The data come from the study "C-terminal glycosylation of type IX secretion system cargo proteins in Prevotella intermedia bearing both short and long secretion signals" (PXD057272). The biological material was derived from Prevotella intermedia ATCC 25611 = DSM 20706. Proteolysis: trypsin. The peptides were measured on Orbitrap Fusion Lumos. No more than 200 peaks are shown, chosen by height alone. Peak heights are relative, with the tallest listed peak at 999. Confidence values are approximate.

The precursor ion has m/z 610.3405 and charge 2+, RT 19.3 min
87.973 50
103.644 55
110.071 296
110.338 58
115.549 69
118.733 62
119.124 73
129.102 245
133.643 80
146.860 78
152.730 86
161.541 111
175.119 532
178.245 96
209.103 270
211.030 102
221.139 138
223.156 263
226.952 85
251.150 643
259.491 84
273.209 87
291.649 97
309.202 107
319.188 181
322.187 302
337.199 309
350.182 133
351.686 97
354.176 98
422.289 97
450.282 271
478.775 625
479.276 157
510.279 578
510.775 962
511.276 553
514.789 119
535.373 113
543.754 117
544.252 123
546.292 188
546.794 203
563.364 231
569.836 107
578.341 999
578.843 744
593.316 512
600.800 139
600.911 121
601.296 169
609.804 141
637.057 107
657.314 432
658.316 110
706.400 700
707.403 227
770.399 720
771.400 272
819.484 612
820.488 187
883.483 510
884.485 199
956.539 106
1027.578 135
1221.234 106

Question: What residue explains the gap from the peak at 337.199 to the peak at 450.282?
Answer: The distance between the peaks is 113.083, which fits the residue mass of leucine or isoleucine (L/I), 113.084.

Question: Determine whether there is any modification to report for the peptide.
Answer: Yes, the peptide bears oxidation on M6.

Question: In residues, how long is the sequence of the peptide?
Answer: Length: 10 residues.

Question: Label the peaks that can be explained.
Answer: 110.071 H immonium | 175.119 y1 | 309.202 a3 | 319.188 b3-H2O | 322.187 int. AHL | 337.199 b3 | 422.289 a4 | 450.282 b4 | 478.775 y8-CH4SO^2 | 479.276 y8-CH4SO^2 iso1 | 510.279 y4 | 510.775 y8^2 | 511.276 y8^2 iso1 | 535.373 a5 | 546.292 y9^2 | 546.794 y9^2 iso1 | 563.364 b5 | 578.341 p-CH4SO^2 | 578.843 p-CH4SO^2 iso1 | 593.316 y5-CH4SO | 657.314 y5 | 658.316 y5 iso1 | 706.400 y6-CH4SO | 707.403 y6-CH4SO iso1 | 770.399 y6 | 771.400 y6 iso1 | 819.484 y7-CH4SO | 820.488 y7-CH4SO iso1 | 883.483 y7 | 884.485 y7 iso1 | 956.539 y8-CH4SO | 1027.578 y9-CH4SO

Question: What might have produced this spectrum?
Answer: KAHLIM[+15.9949]PTHR
Assignment confidence: 99%
Other possibilities: none found

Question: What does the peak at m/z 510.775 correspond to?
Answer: The signal at m/z 510.775 corresponds to y8^2, namely the last 8 residues (HLIMPTHR), charge 2+.